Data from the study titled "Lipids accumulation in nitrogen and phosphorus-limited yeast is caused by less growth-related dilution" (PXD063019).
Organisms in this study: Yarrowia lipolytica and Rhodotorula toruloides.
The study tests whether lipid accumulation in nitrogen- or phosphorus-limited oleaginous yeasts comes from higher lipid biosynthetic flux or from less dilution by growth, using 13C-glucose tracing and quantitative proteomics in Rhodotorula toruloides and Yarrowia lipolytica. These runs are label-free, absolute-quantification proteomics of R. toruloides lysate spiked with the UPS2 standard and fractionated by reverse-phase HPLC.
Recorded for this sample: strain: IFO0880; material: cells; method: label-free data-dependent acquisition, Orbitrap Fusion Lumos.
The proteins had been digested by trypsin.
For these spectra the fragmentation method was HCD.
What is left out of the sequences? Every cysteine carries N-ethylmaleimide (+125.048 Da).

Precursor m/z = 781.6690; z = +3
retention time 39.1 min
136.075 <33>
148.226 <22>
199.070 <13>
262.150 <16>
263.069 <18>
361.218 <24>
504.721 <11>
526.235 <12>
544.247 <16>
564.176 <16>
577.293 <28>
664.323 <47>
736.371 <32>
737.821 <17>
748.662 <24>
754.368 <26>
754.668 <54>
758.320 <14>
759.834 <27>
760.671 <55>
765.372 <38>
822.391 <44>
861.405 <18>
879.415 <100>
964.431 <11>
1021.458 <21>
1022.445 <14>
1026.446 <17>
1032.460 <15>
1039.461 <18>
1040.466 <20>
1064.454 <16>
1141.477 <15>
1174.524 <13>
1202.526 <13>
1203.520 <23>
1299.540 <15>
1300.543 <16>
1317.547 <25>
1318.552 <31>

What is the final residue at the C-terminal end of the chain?
Arginine (R).

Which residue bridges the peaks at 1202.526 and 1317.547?
The two peaks differ by 115.021; this matches aspartate (D), residue mass 115.027.

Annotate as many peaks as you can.
262.150 (y2 +SR); 361.218 (y3 +V); 577.293 (y5 +TD); 664.323 (y6 +S); 765.372 (y7 +T); 822.391 (y8 +G); 879.415 (y9 +G); 1026.446 (y10 +M(ox)); 1141.477 (y11 +D); 544.247 (b5); 1039.461 (b9); 1202.526 (b10 +Y); 1317.547 (b11 +D); 861.405 (y9-H2O); 504.721 (y10-H2O^2+); 199.070 (b2-H2O); 526.235 (b5-H2O); 736.371 (b7-H2O); 964.431 (b8-H2O); 1021.458 (b9-H2O); 1299.540 (b11-H2O); 1174.524 (a10); 263.069 (int DM(ox)); 564.176 (int CGYD); 136.075 (imm. Y); 1040.466 (b9 13C); 1300.543 (b11-H2O 13C); 1318.552 (b11 13C)

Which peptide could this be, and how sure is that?
ESGNRPICGYDM(ox)GGTSTDVSR
Assignment confidence: 0.99

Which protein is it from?
BY PROTMAP: gi|342319196|gb|EGU11146.1| 5-oxoprolinase [Rhodotorula glutinis ATCC 204091] (FGENESH: predicted gene_10.205, A0A0K3CLD3, Rhodotorula toruloides), residues 361 to 381; it is shared, with other genes numbering 1.

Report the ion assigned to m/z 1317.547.
The peak at m/z 1317.547 comes from b11, that is, the first 11 residues (ESGNRPICGYD), charge 1+.

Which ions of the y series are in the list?
y2, y3, y5, y6, y7, y8, y9, y10 and y11.